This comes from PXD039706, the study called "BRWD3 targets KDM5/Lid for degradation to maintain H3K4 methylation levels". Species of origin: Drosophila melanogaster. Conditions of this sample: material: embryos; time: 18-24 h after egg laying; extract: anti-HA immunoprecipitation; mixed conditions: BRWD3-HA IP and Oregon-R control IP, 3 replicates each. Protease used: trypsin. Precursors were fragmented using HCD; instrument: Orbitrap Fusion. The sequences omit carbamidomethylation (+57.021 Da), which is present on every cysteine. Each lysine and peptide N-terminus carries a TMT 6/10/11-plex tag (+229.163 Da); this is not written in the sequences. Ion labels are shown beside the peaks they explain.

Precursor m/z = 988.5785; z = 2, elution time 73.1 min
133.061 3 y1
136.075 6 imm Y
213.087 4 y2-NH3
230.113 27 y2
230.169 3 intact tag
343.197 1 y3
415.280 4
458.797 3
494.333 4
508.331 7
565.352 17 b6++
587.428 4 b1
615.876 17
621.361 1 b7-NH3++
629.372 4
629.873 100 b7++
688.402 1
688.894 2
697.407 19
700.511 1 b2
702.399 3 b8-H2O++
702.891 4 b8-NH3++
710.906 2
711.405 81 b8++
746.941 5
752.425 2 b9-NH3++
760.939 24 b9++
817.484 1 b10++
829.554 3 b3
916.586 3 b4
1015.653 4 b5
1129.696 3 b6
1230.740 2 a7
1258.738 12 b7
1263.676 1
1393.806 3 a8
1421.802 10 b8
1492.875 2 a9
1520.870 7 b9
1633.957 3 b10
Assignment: KIESVNEYVLIPN [99%]
Formula: C85[13C]8H152N18[15N]2O26 | Precursor mass error: +1.5 ppm | Matched intensity: 83% | Cleavage: one end was not made by the enzyme | Residues whose order the peaks leave open: none